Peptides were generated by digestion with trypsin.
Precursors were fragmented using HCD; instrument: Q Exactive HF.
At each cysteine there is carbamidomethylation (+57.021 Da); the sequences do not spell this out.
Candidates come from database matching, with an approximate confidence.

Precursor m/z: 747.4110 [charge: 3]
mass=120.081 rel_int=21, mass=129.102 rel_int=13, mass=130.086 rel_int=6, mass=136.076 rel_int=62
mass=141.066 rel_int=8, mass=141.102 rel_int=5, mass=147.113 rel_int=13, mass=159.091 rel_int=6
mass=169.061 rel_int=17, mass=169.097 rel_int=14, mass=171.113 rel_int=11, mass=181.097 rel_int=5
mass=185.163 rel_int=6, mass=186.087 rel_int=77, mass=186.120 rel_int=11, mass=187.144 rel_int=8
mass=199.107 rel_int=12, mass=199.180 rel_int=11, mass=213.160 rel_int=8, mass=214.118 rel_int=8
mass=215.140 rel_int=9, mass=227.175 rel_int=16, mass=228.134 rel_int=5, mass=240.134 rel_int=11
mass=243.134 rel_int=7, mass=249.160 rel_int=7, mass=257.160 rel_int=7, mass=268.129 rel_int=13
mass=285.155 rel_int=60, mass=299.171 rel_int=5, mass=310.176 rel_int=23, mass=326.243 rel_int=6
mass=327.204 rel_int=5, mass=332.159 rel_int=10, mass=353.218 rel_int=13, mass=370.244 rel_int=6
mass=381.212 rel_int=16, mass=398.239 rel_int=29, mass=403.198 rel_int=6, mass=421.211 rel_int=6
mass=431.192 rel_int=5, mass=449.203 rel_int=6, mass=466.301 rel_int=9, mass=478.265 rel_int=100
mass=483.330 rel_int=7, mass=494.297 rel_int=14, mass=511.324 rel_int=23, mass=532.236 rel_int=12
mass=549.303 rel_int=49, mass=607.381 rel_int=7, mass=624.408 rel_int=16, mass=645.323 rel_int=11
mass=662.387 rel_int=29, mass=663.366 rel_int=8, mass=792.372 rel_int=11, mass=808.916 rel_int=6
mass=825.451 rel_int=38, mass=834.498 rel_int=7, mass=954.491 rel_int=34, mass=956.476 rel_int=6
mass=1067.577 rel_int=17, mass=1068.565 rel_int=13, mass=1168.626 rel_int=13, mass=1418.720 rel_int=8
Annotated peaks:
ion	m/z
y1 +K	147.113
y2 +Y	310.176
y3 +A	381.212
y4 +P	478.265
y5 +A	549.303
y6 +L	662.387
y7 +Y	825.451
y8 +E	954.491
y9 +L	1067.577
y10 +T	1168.626
y12 +SY	1418.720
y14^2 +PT	808.916
b2 +AN	186.087
b3 +V	285.155
b4 +L	398.239
b5 +L	511.324
b6 +L	624.408
y1-H2O	129.102
y1-NH3	130.086
b2-NH3	169.061
b3-NH3	268.129
b5-NH3	494.297
b6-NH3	607.381
a3	257.160
a4	370.244
a5	483.330
internal AP-CO	141.102
internal AP	169.097
internal PT-CO	171.113
internal PT-H2O	181.097
internal VL-CO	185.163
internal TL-CO	187.144
internal PT	199.107
internal LL-CO	199.180
internal VL	213.160
internal NV	214.118
internal TL	215.140
internal LL	227.175
internal APA	240.134
internal LE	243.134
internal VLL	326.243
internal NVL	327.204
internal PAY	332.159
internal LAPA	353.218
internal APAY	403.198
internal PTSY	449.203
immonium Y	136.076
Possible identities:
1. ANVLLLPTSYTLEYLAPAYK (99%)
Modified residues: none; Molecular formula: C107H166N22O30; Theoretical neutral mass: 2239.2140 Da; Precursor error: -1.3 ppm; Share of listed intensity explained: 85%; Cleavages seen: 16 of 19; Neutral mass: 2239.211 Da